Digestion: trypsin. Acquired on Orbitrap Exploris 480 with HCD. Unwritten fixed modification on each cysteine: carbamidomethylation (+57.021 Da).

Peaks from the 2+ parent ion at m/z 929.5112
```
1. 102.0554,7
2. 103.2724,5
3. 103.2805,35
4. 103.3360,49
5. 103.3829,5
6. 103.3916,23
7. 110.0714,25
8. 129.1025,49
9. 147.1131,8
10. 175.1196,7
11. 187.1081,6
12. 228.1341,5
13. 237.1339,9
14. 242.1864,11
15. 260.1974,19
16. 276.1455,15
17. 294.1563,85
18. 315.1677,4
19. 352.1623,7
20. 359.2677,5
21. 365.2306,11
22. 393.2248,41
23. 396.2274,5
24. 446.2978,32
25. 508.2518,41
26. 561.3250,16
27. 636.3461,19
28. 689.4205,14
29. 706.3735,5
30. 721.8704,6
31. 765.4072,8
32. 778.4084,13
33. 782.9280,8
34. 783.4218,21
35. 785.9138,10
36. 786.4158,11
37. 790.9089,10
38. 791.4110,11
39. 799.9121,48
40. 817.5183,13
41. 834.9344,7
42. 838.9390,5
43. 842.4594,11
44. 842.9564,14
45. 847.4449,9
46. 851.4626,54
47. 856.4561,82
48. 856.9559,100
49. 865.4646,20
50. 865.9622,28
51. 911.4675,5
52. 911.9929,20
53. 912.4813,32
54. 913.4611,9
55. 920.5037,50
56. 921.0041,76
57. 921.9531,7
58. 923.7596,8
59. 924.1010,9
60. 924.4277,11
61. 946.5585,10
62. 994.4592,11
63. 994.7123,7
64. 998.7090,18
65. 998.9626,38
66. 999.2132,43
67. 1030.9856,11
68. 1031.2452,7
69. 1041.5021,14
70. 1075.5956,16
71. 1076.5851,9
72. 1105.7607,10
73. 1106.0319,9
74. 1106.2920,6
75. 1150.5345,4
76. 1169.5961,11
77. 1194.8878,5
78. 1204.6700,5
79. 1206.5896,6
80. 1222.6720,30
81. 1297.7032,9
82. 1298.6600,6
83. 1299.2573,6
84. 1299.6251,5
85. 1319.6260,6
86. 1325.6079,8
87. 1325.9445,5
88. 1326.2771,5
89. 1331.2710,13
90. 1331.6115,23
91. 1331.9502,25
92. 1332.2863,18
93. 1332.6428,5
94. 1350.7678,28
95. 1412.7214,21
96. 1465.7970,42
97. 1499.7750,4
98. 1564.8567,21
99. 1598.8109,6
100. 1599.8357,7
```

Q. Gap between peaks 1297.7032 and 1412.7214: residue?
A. For a gap of 115.0182, the match is aspartate (D), with residue mass 115.0269.

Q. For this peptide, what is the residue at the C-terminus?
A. That is lysine (K).

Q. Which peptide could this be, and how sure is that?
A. GVHVDKFEEKKDSVLK
Assignment confidence: secure
Competing matches: none found

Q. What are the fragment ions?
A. 147.1131 (y1+) | 260.1974 (y2+) | 359.2677 (y3+) | 446.2978 (y4+) | 561.3250 (y5+) | 689.4205 (y6+) | 817.5183 (y7+) | 946.5585 (y8+) | 1075.5956 (y9+) | 1222.6720 (y10+) | 1350.7678 (y11+) | 1465.7970 (y12+) | 1564.8567 (y13+) | 782.9280 (y13++) | 851.4626 (y14++) | 294.1563 (b3+) | 393.2248 (b4+) | 508.2518 (b5+) | 636.3461 (b6+) | 783.4218 (b7+) | 1041.5021 (b9+) | 1169.5961 (b10+) | 1297.7032 (b11+) | 1412.7214 (b12+) | 1598.8109 (b14+) | 799.9121 (b14++) | 856.4561 (b15++) | 242.1864 (y2-H2O+) | 1204.6700 (y10-H2O+) | 842.4594 (y14-H2O++) | 842.9564 (y14-NH3++) | 276.1455 (b3-H2O+) | 765.4072 (b7-H2O+) | 790.9089 (b14-H2O++) | 847.4449 (b15-H2O++) | 129.1025 (a2+) | 365.2306 (a4+) | 920.5037 (prec-H2O++) | 921.0041 (prec-NH3++) | 187.1081 (internal SV) | 237.1339 (internal VH) | 352.1623 (internal HVD) | 102.0554 (imm(E)) | 110.0714 (imm(H)) | 791.4110 (b14-H2O++ iso1) | 856.9559 (b15++ iso1)

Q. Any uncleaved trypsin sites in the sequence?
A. 3 found, after K6, K10 and K11.

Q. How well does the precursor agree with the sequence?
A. Theoretical m/z 929.5071; mass error +4.4 ppm.

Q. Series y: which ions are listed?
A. y1, y2, y3, y4, y5, y6, y7, y8, y9, y10, y11, y12, y13 and y14.

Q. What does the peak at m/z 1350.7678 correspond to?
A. At m/z 1350.7678: y11+, corresponding to the last 11 residues (KFEEKKDSVLK), charge 1+.